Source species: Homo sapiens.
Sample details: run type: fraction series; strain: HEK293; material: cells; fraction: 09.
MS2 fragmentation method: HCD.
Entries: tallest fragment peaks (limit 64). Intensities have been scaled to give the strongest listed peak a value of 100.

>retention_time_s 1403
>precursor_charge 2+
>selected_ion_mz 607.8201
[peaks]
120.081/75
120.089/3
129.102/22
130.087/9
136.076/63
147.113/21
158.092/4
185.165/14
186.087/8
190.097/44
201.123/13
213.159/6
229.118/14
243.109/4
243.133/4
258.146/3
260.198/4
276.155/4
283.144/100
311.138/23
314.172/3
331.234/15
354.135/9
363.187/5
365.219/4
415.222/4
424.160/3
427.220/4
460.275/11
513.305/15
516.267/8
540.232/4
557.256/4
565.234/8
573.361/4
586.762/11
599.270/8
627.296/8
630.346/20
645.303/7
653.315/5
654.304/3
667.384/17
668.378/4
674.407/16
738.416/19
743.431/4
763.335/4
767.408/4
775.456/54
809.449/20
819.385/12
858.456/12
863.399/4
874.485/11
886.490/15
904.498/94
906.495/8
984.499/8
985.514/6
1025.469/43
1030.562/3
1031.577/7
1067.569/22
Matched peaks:
ion	m/z
y_1	147.113
y_2	260.198
y_3	331.234
y_4	460.275
y_5	573.361
y_6	674.407
y_7	775.456
y_8	904.498
y_9	1067.569
b_2	311.138
y_1-H2O	129.102
y_1-NH3	130.087
y_8-H2O	886.490
a_2	283.144
LE internal	243.133
LEA internal	314.172
TLEA internal	415.222
imm. F	120.081
imm. Y	136.076
First choice: FYETTLEALK
Estimated probability: 99%
Formula: C57H87N11O18; Calculated mass: 1213.6231 Da; Error: +2.1 ppm; Matched intensity: 57%; Protein: COP9 signalosome complex subunit 2 (COPS2, P61201); Location: 131-140; Precursor neutral mass: 1213.626 Da